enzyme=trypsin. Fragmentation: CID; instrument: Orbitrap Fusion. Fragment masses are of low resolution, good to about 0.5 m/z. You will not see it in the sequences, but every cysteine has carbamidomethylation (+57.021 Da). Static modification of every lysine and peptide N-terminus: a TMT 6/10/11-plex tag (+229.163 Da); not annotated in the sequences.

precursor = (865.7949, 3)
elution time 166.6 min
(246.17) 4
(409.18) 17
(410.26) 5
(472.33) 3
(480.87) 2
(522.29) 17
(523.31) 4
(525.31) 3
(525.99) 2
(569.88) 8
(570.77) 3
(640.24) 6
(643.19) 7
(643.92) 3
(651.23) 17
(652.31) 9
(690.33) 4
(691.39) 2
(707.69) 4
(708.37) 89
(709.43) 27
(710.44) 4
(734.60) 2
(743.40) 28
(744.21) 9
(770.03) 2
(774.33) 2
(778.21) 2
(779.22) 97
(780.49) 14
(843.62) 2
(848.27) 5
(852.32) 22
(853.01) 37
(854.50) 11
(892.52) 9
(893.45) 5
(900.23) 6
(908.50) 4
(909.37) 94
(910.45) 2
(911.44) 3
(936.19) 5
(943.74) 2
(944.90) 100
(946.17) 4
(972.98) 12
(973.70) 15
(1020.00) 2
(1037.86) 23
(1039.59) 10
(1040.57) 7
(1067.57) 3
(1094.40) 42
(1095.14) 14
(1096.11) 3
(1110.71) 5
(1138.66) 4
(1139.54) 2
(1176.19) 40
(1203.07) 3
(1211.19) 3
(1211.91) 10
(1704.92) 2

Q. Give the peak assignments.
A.
y2: 246.17
y3: 409.18
y4: 522.29
y5: 651.23
y6: 708.37
y8: 892.52
y9: 1039.59
b2: 472.33
b4: 640.24
b9: 1067.57
b10: 1138.66
b10++: 569.88
b13++: 743.40
b15++: 852.32
b17++: 944.90
b18++: 972.98
b19++: 1037.86
b20++: 1094.40
b22++: 1211.19
y6-H2O: 690.33
b13-H2O++: 734.60
b14-H2O++: 770.03
a6: 780.49
y7 or b14++: 779.22
b7 or b16++: 909.37
y3 M+1: 410.26
y4 M+1: 523.31
y5 M+1: 652.31
y6 M+1: 709.43
y8 M+1: 893.45
y9 M+1: 1040.57
b10 M+1: 1139.54

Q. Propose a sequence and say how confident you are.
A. LEPAPATSAAFEAAFLAGEIYAR 99%

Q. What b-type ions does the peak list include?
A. b2, b4, b9, b10, b13, b15, b17, b18, b19, b20 and b22.

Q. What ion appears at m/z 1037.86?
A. The peak at m/z 1037.86 belongs to b19++, i.e. the first 19 residues (LEPAPATSAAFEAAFLAGE), charge 2+.

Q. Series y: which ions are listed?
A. y2, y3, y4, y5, y6, y8 and y9.